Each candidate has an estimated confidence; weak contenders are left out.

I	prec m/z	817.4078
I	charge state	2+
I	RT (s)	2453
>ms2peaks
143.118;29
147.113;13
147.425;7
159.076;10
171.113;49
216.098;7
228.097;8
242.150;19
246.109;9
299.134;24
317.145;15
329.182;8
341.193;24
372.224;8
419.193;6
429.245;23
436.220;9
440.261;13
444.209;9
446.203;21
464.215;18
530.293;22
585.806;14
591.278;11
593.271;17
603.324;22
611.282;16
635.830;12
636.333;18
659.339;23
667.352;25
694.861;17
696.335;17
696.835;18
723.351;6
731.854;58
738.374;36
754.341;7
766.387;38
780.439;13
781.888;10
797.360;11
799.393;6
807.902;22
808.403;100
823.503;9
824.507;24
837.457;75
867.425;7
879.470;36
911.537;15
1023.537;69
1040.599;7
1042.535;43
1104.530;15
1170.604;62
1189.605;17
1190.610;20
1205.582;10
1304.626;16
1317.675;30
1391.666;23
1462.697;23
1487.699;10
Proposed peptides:
- SASAFFWGLHTGPQK | 0.99
Mods: none | Calculated monoisotopic mass: 1632.8049 Da | Error: -2.3 ppm | Intensity explained: 58% | Bonds covered: 12 of 14 | Measured neutral mass: 1632.801 Da | Order not shown by the fragments: S1-A2, P13-Q14
Peak labels:
- internal-GL-CO, 143.118
- y1, 147.113
- b2, 159.076
- internal-GL, 171.113
- b3-H2O, 228.097
- b3, 246.109
- b4-H2O, 299.134
- b4, 317.145
- y3, 372.224
- y4, 429.245
- a5, 436.220
- b5-H2O, 446.203
- b5, 464.215
- y5, 530.293
- y10^2+, 585.806
- b6-H2O, 593.271
- b6, 611.282
- y11^2+, 659.339
- y6, 667.352
- y12^2+, 694.861
- y13^2+, 738.374
- y7, 780.439
- b7, 797.360
- prec-H2O^2+, 808.403
- y8, 837.457
- y9, 1023.537
- b10, 1104.530
- y10, 1170.604
- b11, 1205.582
- y11, 1317.675
- b14, 1487.699

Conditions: The data were collected using HCD fragmentation. Material: synthetic peptides.